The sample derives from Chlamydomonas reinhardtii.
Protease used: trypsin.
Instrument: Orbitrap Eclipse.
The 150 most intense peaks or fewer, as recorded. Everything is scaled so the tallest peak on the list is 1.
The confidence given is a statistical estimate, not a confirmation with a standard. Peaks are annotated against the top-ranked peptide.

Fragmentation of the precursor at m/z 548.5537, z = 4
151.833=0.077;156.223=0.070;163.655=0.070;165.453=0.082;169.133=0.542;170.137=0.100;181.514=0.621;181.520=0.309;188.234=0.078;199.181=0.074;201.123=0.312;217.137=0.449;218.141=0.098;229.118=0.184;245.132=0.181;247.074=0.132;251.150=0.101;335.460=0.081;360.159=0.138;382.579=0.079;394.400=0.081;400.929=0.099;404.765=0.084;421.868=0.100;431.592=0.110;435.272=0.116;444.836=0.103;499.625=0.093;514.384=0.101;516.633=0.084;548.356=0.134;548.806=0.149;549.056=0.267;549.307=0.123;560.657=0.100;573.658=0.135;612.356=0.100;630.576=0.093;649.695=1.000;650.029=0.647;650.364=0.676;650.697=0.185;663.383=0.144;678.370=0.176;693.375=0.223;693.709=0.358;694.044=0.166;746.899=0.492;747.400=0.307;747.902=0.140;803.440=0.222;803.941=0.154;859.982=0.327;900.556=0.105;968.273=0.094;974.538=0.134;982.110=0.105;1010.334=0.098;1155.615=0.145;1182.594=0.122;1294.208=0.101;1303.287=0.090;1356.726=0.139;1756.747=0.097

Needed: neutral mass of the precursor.
Mass (neutral) 2190.186 Da, computed as (m/z − 1.00728) × 4.

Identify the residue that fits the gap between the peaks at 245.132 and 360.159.
Peak-to-peak difference 115.027; matches aspartate (D), residue mass 115.027.

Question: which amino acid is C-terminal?
Arginine [R].

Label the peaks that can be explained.
* 435.272 = y3+ +FLR
* 663.383 = y5+ +DI
* 1155.615 = y9+
* 678.370 = y11++ +SL
* 746.899 = y12++ +H
* 803.440 = y13++ +I
* 859.982 = y14++ +I
* 573.658 = y14+++
* 649.695 = y16+++ +DI
* 693.375 = y17+++ +M
* 245.132 = b2+ +LM
* 360.159 = b3+ +D
* 974.538 = y8-H2O+
* 217.137 = a2+
* 201.123 = int SL
* 229.118 = int DI
* 247.074 = int MD
* 251.150 = int IH
* 218.141 = a2+ isotope
* 650.029 = y16+++ isotope
* 650.364 = y16+++ 2nd isotope
* 650.697 = y16+++ 3rd isotope
* 693.709 = y17+++ isotope
* 694.044 = y17+++ 2nd isotope
* 747.400 = y12++ isotope
* 747.902 = y12++ 2nd isotope
* 803.941 = y13++ isotope

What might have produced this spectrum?
  LMDIIIHSLYSNKDIFLR (confidence 99%)

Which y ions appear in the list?
y3, y5, y9, y11, y12, y13, y14, y16 and y17.

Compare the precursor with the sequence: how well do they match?
The m/z should be 548.5541 in theory, so the error is -0.6 ppm.

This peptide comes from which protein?
Heat shock protein 90B (HSP90B, A0A220IUF1), residues 81 to 98.

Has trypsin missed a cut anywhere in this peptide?
Missed after K13; count 1.